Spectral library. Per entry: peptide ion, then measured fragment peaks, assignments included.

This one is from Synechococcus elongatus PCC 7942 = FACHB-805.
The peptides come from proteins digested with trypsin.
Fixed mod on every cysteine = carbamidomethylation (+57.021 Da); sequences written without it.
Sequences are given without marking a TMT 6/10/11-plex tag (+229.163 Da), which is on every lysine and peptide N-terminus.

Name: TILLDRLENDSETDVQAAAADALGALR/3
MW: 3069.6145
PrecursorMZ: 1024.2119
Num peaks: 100
110.072 4
112.087 5 R-NH3 immonium
115.087 4 int(AA-CO)
136.076 4
143.082 4 int(AA)
158.093 6 y1-NH3
173.150 6
175.119 40 y1
176.160 3
186.153 3
188.160 4
200.103 4 int(QA)
217.082 4 int(SE)
228.135 4 int(VQ)
230.171 40 tag ion
242.150 5 int(ALG)
248.181 11
258.109 5 int(AAD)
271.140 3 int(QAA)
271.177 8 y2-NH3
287.192 4
288.203 4 y2
303.223 7 a1
329.146 4 int(AAAD)
331.218 22 b1
342.214 3 y3-NH3
368.193 3
376.276 6
399.236 6 y4-NH3
400.183 3
416.262 10 y4
416.307 5 a2
444.302 18 b2
471.303 7 b6²⁺
529.346 6 y5
557.387 18 b3
578.369 3
592.367 9 b8²⁺
600.383 93 y6
628.306 4
649.388 5 b9²⁺
658.394 5
670.471 11 b4
670.909 6
698.387 4 y7-NH3
706.901 60 b10²⁺
715.411 13 y7
750.417 4 b11²⁺
785.497 22 b5
786.447 19 y8
800.941 7
814.938 15 b12²⁺
857.484 28 y9
865.462 7 b13²⁺
886.984 4
900.966 4
913.971 9 b14-H2O²⁺
922.976 100 b14²⁺
924.572 10 b6-NH3
928.522 34 y10
958.514 4
963.505 3 b15-H2O²⁺
972.511 22 b15²⁺
981.025 5
999.559 42 y11
1009.871 4
1018.208 8 parent-H2O³⁺
1022.543 5
1036.539 25 b16²⁺
1037.657 6 b7-NH3
1060.456 5
1063.546 3 b17-NH3²⁺
1072.058 14 b17²⁺
1107.576 10 b18²⁺
1109.609 3 y12-H2O
1110.592 10 y12-NH3
1127.618 27 y12
1135.062 3 y22-NH3²⁺
1143.096 4 b19²⁺
1143.572 12 y22²⁺
1166.699 5 b8-NH3
1226.686 41 y13
1236.128 7 b21²⁺
1255.666 4
1257.676 3
1258.675 4
1314.165 4 y25²⁺
1341.714 9 y14
1370.712 4 y26²⁺
1412.803 5 b10
1421.234 4
1442.761 10 y15
1448.745 3
1457.252 13
1571.803 3 y16
1658.837 25 y17
1687.818 4
1844.948 13 b14
1887.912 4 y19
1944.012 3 b15
Certainty: high, 99%

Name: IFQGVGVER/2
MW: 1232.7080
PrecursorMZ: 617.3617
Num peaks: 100
110.072 73
112.087 8 R-NH3 immonium
115.087 6
116.071 9
120.081 7 F immonium
133.061 26
136.076 17
157.108 3 y1-H2O
158.093 12 y1-NH3
159.077 6
173.056 17
173.150 5
175.119 80 y1
176.160 4
183.113 4
186.087 4
186.153 7
188.160 10
190.082 8
226.119 4
230.170 100 tag ion
237.135 3
245.181 6
247.197 3
248.181 64
269.125 7
271.176 5
276.134 3
287.135 7 y2-NH3
288.203 5
315.259 23 a1
343.254 27 b1
358.200 4
359.299 4
360.302 6
361.232 9
376.275 5
400.276 4
410.766 7
411.267 8
443.224 4 y4-NH3
444.302 4
472.297 30
478.239 4
490.323 9 b2
490.369 4
491.374 17
492.378 31
501.323 9
505.805 4
519.302 10
539.320 5
542.842 7
557.386 5
559.320 3 y5
569.334 5
569.362 3
584.867 7
585.370 33
586.387 11
590.386 3 a3
599.288 5
608.357 3 parent-H2O²⁺
611.855 4
612.356 11
614.408 8
633.357 4
633.859 4
669.377 4
675.403 19 b4
684.449 9
728.450 8
732.424 4
733.409 4
744.397 6 y7
746.476 5 a5
749.451 4
772.432 8
774.474 7 b5
777.415 5
812.503 4
829.497 6
830.500 6
831.493 23 b6
858.503 5
859.509 6
882.528 4
887.458 7
891.468 27 y8
900.535 18
901.539 20
930.562 8 b7
1001.544 4
1004.554 9
1011.599 4
1013.606 4
1059.601 4 b8
1075.592 18
1076.590 19
1079.597 49
Certainty: high, 99%

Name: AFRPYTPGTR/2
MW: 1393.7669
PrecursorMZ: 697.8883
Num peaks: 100
110.072 3
112.087 5 R-NH3 immonium
115.087 2
116.071 3
120.081 2 F immonium
136.562 1
155.082 2
155.126 2
157.109 3 y1-H2O
158.092 4 y1-NH3
173.150 3
175.119 25 y1
176.160 2
202.374 1
205.330 1
212.174 31
230.170 35 tag ion
245.181 5
247.197 2
248.172 3
248.181 38
256.129 2 int(TPG)
263.192 2
273.156 2
273.212 5 a1
287.150 2
301.207 8 b1
319.218 3
342.706 2
352.252 3
354.142 1
370.208 3
376.135 1
377.138 1
378.133 5
378.148 4
385.195 4
387.191 6
413.215 10 y4-NH3
418.755 2
429.336 1
430.240 9 y4
435.282 2
448.277 4 b2
450.221 1
460.764 2
465.302 3
469.278 3
483.275 2 b6²⁺
506.372 2
531.289 3 y5
547.791 2 y9²⁺
559.357 2
562.355 9
587.351 10 b3-NH3
597.829 4
604.377 7 b3
619.326 2
619.841 13
620.834 3
620.869 2
626.706 1
644.878 4
645.862 5
654.867 4
658.359 4
666.874 4
667.366 15
667.875 17
671.368 2
675.879 23
680.376 5
688.885 8 parent-H2O²⁺
689.378 100 parent-NH3²⁺
689.415 8
747.379 4
787.393 1
791.405 20 y7
819.472 2
836.500 2
847.468 6 b5-NH3
863.442 2
904.485 2
920.522 2
930.478 2 y8-NH3
937.550 3 a6
948.515 8 b6-NH3
965.542 2 b6
1040.530 2
1176.653 2
1177.612 3
1180.622 2
1192.672 6
1198.634 2
1219.624 5
1221.629 5
1222.636 5
1223.627 10
1238.680 3
1240.732 2
Certainty: high, 99%

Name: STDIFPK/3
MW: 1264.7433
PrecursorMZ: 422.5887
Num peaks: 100
110.072 1
116.126 1
120.081 91 F immonium
125.108 6
134.076 1
136.076 2
139.021 2
160.056 2
160.092 2
168.077 3
170.081 2
171.078 7
173.150 3
174.134 8
175.119 2
175.126 3
175.144 4
176.140 3
176.160 2
177.099 1
177.119 5
178.102 2
183.149 2
186.153 2
187.125 2
188.160 2
189.141 6
198.076 7
198.089 3
199.073 35
199.129 2
203.156 2
205.137 6
207.186 6
215.156 4
230.170 30 tag ion
230.180 3
237.168 15 y2²⁺
238.686 4
239.186 4
244.149 2
245.181 3
246.165 4
247.196 4
248.181 33
249.147 2
250.155 21
255.146 3
256.133 3
256.149 41
263.192 2
272.144 4
273.156 2
273.176 2
274.160 6
285.185 6
285.211 2
288.167 1
289.171 6
290.155 1
298.707 3
301.170 2
301.231 2
301.244 2
302.233 3
303.195 24
303.301 5
304.305 8
306.178 6
307.181 6
316.189 2
317.203 2 b1
322.208 4
323.193 3
330.172 10
330.204 3
333.237 1
339.215 4
340.219 29
343.254 2
360.265 7
360.281 2
361.252 2
364.731 3
371.176 11
376.276 30 y1
378.237 5
400.239 2 b2-H2O
404.286 4
418.251 4 b2
461.291 4
472.326 3
473.329 56 y2
532.275 5
533.277 100 b3
598.423 2
616.369 2
618.366 6 a4
646.361 18 b4
675.188 2
Certainty: high, 99%

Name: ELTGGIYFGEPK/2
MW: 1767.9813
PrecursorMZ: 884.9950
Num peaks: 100
110.072 8
112.087 1
115.087 2
120.081 8 F immonium
136.076 14 Y immonium
156.123 2
158.093 2
173.150 6
175.119 9
175.157 3
176.160 4
186.087 2
186.153 6
188.160 4
211.766 3
211.775 14
216.098 2 int(TGG)
217.134 2
227.103 1 int(EP)
228.135 1 int(GGI)
229.167 2
230.170 79 tag ion
232.141 2
248.181 18
273.212 3
301.187 2
301.207 6
302.429 2
313.243 2
315.203 2
316.200 2
318.213 4
319.209 3
329.182 3 int(LTGG)
330.271 2
331.218 17 a1
345.224 1
359.213 46 b1
376.276 12 y1
377.239 2
414.291 2
444.302 7 a2
448.277 2
472.297 24 b2
472.325 2
473.329 100 y2
485.329 2
519.313 3
529.319 3
529.354 2
545.350 4 a3
555.335 2 b3-H2O
560.289 3
573.345 13 b3
584.360 4 y3-H2O
602.370 5 y3
630.367 7 b4
659.393 17 y4
673.373 4
676.292 2
682.377 2
687.387 28 b5
772.477 15 a6
800.472 22 b6
806.462 10 y5
841.455 2
852.482 2
863.491 2
875.993 1 parent-H2O²⁺
876.496 5
935.541 3 a7
936.546 3 a7 M+1
938.944 1
963.535 15 b7
969.526 11 y6
975.436 2
1066.500 2
1082.611 3 y7
1083.611 5
1110.602 6 b8
1111.608 7 b8 M+1
1139.632 3 y8
1167.627 6 b9
1168.631 7 b9 M+1
1196.649 4 y9
1197.656 7
1249.167 1
1268.675 5 a10
1269.676 6 a10 M+1
1280.691 2
1296.669 10 b10
1297.676 18
1410.785 2 y11
1411.792 4
1469.698 1
1540.847 3
1594.852 2
1611.870 6
1612.877 10
1614.882 11
Certainty: high, 99%

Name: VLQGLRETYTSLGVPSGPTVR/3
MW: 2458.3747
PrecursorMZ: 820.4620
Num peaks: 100
110.072 10
112.087 8 R-NH3 immonium
115.087 7
120.081 9
136.076 28 Y immonium
157.097 5 int(GV)
158.093 8 y1-NH3
171.113 6 int(GL)
175.119 62 y1
176.160 8
181.097 4 int(PT-H2O)
185.092 6 int(PS)
188.160 6
199.108 5 int(PT)
201.123 4 int(SL)
224.103 8 int(PSG-H2O)
230.170 83 tag ion
237.123 4
238.119 6 int(GPT-H2O)
242.113 7 int(PSG)
245.181 5
248.181 27
256.129 5 int(GPT)
257.161 5 y2-NH3
274.187 7 y2
301.244 23 a1
302.412 5
329.239 31 b1
357.201 12 y7²⁺
376.275 10
377.239 11
422.203 14
433.297 10
440.214 6 int(PSGPT)
442.323 16 b2
448.798 15 b6²⁺
455.261 9 y4-NH3
472.287 6 y4
477.323 5
499.321 11
511.287 5
512.282 8 y5-NH3
513.318 6 b7²⁺
521.272 9
529.310 14 y5
555.329 5 b8-NH3²⁺
563.843 5 b8²⁺
570.382 15 b3
616.341 17 y6
627.403 14 b4
631.377 5
637.357 4
645.374 6 b9²⁺
659.393 14
674.388 4
695.382 6 y7-H2O
695.899 6 b10²⁺
696.365 14 y7-NH3
713.394 100 y7
725.416 8
730.410 6 b11-H2O²⁺
739.414 15 b11²⁺
739.916 18 b11²⁺ M+1
740.487 13 b5
781.961 9
795.958 12 b12²⁺
802.455 6
805.790 20
810.466 7
811.453 7
812.458 12 y8
814.462 11 parent-H2O³⁺
814.796 20 parent-NH3³⁺
824.467 91 b13²⁺
860.004 13
869.485 41 y9
874.002 38 b14²⁺
879.559 11 b6-NH3
945.506 8 y18²⁺
982.569 12 y10
994.553 6 b17²⁺
1008.606 10 b7-NH3
1009.533 8 y19²⁺
1066.080 25 y20²⁺
1069.600 24 y11
1109.654 10 b8-NH3
1115.614 10
1129.622 7
1142.624 6
1143.126 10
1151.133 29
1151.634 72
1170.647 20 y12
1333.715 9 y13
1434.761 13 y14
1563.780 8
1589.872 6
1647.928 9 b13
1719.002 13 a14
1746.993 9 b14
Certainty: high, 99%